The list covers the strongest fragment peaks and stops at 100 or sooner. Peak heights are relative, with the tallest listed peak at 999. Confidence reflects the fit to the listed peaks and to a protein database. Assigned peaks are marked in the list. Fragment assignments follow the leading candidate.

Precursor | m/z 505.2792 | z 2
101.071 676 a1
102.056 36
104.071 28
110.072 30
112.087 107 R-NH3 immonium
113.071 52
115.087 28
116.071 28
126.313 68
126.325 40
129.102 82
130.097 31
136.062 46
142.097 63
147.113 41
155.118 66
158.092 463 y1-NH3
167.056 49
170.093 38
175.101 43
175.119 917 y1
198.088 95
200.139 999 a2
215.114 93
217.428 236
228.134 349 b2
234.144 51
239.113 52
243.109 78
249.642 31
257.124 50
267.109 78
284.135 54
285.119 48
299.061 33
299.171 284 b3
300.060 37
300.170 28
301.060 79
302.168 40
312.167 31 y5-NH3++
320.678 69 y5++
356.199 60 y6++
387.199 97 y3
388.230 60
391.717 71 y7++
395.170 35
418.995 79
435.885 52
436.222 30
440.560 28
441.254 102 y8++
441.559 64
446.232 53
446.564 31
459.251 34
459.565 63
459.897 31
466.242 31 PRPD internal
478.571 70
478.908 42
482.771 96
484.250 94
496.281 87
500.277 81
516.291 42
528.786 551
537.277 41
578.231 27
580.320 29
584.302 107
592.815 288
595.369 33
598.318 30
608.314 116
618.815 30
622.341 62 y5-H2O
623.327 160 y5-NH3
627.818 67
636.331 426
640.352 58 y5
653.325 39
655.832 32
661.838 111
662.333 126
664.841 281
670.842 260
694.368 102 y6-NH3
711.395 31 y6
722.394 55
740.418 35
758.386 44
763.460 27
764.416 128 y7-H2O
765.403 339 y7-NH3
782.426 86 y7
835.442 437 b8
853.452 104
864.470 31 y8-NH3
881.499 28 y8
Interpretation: [+57.0215]-AVAAPRPDR
Assignment confidence: 85%
Modifications: carbamidomethylation on the N-terminus
Precursor error: -2.6 ppm
Intensity explained: 50%
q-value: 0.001
Taxon: Homo sapiens
Measured neutral mass: 1008.544 Da
Order not fixed by the main ion series: P5-R6, P7-D8

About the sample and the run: Species: Homo sapiens. Sample conditions: material: CD4+ T helper cells (TH0 culture); treatment: UV crosslinking; extract: oligo-dT RNA interactome capture eluate, RNase treated. Digested with trypsin. Run on Q Exactive HF, fragmented with HCD.